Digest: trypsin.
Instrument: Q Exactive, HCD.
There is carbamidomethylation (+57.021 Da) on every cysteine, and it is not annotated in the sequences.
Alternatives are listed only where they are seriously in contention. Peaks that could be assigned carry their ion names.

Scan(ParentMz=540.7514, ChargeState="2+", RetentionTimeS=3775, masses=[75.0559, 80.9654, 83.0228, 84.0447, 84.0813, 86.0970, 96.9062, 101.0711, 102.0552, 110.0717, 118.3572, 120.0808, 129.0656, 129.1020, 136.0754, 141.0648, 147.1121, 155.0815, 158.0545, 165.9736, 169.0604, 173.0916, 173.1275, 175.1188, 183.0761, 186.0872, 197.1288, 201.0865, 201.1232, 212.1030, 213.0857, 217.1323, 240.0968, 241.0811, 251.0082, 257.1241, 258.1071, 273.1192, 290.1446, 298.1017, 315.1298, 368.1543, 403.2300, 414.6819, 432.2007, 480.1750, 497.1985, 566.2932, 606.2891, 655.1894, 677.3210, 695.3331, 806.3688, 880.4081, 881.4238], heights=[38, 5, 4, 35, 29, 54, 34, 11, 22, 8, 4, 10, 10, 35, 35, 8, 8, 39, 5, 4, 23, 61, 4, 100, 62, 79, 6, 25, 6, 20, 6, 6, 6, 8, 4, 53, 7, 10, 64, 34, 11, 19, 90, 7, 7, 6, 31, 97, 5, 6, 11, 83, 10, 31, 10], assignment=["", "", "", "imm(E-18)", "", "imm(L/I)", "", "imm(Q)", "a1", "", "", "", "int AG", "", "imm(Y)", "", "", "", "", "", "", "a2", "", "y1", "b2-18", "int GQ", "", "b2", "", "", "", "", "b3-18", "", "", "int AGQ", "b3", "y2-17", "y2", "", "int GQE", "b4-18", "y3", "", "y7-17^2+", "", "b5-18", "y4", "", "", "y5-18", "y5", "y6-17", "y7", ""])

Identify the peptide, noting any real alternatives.
  EAGQEYLDR 99%

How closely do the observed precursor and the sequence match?
m/z calculated: 540.7515. Resulting error: -0.1 ppm.

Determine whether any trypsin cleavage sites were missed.
No site was missed.